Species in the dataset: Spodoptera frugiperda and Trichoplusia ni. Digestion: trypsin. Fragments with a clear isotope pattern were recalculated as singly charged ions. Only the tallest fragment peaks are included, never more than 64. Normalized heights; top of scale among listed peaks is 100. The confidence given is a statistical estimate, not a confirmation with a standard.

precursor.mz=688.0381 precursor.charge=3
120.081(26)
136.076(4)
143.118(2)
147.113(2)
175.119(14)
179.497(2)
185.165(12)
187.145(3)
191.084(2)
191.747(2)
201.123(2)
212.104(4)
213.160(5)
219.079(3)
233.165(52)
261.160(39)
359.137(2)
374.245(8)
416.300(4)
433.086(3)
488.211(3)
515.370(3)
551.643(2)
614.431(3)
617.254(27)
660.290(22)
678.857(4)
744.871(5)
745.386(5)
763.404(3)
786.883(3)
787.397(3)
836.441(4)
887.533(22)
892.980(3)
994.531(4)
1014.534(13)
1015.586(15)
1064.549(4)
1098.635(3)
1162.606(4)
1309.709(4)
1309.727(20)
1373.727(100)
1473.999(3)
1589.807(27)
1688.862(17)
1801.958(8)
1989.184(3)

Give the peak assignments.
175.119	y1 +R
416.300	y3 +LK
515.370	y4 +V
614.431	y5 +V
887.533	y8 +GSE
1015.586	y9 +Q
1162.606	y10 +M(+15.99)
1373.727	y12 +PN
744.871	y13++ +D
1589.807	y14 +T
1688.862	y15 +V
1801.958	y16 +I
261.160	b2 +FI
374.245	b3 +I
1098.635	y10-CH4SO
1309.727	y12-CH4SO
678.857	y12-NH3++
786.883	y14-NH3++
892.980	y16-NH3++
233.165	a2
185.165	internal-IV-CO
201.123	internal-VT
212.104	internal-PN
213.160	internal-IV
359.137	internal-PNM(+15.99)
120.081	immonium F

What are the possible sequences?
FIIVTDPNM(+15.99)QGSEVVLKR - 99%

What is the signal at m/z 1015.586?
The ion observed at m/z 1015.586 is y9. It represents the last 9 residues (QGSEVVLKR), charge 1+.

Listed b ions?
b2 and b3.

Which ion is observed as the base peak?
Identity of m/z 1373.727: y12 - the last 12 residues (PNMQGSEVVLKR), charge 1+.

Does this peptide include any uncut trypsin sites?
Cleavage did not occur after K17; the total is 1.